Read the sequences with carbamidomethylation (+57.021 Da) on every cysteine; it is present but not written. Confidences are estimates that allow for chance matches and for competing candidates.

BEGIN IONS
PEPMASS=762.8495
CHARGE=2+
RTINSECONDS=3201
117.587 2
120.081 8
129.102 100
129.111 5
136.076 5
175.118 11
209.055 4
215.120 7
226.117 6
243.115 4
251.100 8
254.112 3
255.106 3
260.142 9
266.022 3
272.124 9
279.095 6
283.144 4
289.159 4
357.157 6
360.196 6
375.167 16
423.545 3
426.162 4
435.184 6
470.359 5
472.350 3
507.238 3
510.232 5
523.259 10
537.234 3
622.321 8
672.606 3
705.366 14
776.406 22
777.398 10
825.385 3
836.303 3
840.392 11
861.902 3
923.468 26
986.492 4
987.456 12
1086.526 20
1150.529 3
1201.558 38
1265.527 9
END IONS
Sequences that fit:
1. MKDYFAM(ox)VYANR (firm)
Modified residues: oxidation on M7
Elemental formula: C68H101N17O19S2
Explained intensity: 48%
Backbone bonds with an ion: 9 of 11
Peaks accounted for: 120.081 Imm-F | 129.111 Imm-R | 136.076 Imm-Y | 175.118 y1 | 243.115 b2-NH3 | 260.142 b2 | 289.159 y2 | 357.157 b3-H2O | 360.196 y3 | 375.167 b3 | 426.162 int(DYF) | 523.259 y4 | 622.321 y5 | 705.366 y6-CH4SO | 840.392 y7 | 923.468 y8-CH4SO | 987.456 y8 | 1086.526 y9-CH4SO | 1150.529 y9 | 1201.558 y10-CH4SO

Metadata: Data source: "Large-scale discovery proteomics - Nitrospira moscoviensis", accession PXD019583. This one is from Nitrospira moscoviensis. Experimental condition: run type: fraction series; strain: M-1; genome: NZ_CP011801.1; material: cells; medium: NOB mineral salts medium with nitrite; setting: membrane bioreactor, steady state; extract: soluble protein fraction, high pH reversed-phase fractionated; fraction: high pH fraction 8. The digesting enzyme was trypsin. The measurements were made on Q Exactive.